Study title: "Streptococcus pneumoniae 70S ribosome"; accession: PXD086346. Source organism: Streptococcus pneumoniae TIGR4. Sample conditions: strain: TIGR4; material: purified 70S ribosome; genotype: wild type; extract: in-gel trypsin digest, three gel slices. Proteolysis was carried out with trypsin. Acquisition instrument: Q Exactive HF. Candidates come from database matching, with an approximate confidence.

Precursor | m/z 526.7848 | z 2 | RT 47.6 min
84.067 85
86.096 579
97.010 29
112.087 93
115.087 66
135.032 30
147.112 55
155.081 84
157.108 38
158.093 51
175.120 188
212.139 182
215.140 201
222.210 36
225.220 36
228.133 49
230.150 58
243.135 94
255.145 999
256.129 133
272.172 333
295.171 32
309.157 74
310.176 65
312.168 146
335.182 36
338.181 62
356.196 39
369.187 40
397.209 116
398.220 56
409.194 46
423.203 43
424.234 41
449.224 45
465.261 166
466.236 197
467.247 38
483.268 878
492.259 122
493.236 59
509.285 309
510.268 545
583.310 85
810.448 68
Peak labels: 86.096 -> imm(L/I) | 215.140 -> a2 | 397.209 -> y3 | 243.135 -> b2 | 583.310 -> y5 | 810.448 -> y7 | 310.176 -> y2 | 147.112 -> y1
ID: IENLSVSYK
Confidence: near certain
Modifications: none; Formula: C47H77N11O16; Calculated monoisotopic mass: 1051.5550 Da; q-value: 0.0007; From protein: Manganese ABC transporter, ATP-binding protein (psaB, A0A0H2UR84); Residues: 4-12; Measured neutral mass: 1051.555 Da; Order not shown by the fragments: I1-E2, N3-L4, S5-V6